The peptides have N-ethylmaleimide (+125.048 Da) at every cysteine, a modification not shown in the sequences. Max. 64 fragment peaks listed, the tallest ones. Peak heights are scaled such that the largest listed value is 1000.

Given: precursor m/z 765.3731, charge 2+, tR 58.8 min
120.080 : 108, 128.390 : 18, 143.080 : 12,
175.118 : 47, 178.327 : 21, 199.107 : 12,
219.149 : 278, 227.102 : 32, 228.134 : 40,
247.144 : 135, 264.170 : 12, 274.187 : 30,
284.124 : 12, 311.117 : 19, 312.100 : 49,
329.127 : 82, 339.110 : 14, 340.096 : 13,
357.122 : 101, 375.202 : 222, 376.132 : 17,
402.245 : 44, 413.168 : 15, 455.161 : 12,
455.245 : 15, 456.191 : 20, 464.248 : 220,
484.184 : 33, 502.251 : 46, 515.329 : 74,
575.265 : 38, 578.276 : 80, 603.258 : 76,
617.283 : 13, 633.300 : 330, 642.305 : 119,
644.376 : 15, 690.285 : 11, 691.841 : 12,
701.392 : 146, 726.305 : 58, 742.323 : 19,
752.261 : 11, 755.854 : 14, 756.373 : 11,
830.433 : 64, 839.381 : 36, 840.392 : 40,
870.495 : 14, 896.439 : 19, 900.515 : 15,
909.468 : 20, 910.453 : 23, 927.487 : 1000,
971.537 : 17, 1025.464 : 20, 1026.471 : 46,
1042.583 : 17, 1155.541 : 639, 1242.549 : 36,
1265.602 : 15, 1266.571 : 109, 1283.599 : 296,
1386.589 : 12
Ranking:
- FVQCPEGELQVR	99%
PTMs: only the fixed ones
Formula: C67H104N18O21S
Error: -1.8 ppm
Cleavages seen: 11 of 11
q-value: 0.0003
Fragment matches:
120.080,F immonium
175.118,y1
199.107,internal PE-CO
219.149,a2
227.102,internal PE
228.134,internal VQ
247.144,b2
274.187,y2
284.124,internal PEG
329.127,internal QC-CO
357.122,internal QC
375.202,b3
402.245,y3
413.168,internal PEGE
455.161,internal CPE
455.245,y8-H2O++
456.191,internal VQC
464.248,y8++
515.329,y4
575.265,a4
578.276,y9++
603.258,b4
633.300,y10-H2O++
642.305,y10++
644.376,y5
691.841,y11++
701.392,y6
756.373,precursor-H2O++
830.433,y7
909.468,y8-H2O
910.453,y8-NH3
927.487,y8
1155.541,y9
1265.602,y10-H2O
1266.571,y10-NH3
1283.599,y10

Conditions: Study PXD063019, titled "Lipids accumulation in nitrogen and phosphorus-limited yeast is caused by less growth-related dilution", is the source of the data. Organisms in this study: Yarrowia lipolytica and Rhodotorula toruloides. Sample conditions: strain: IFO0880; material: cells; method: label-free data-dependent acquisition, Orbitrap Fusion Lumos. The digest was prepared with trypsin. Frag. method: HCD.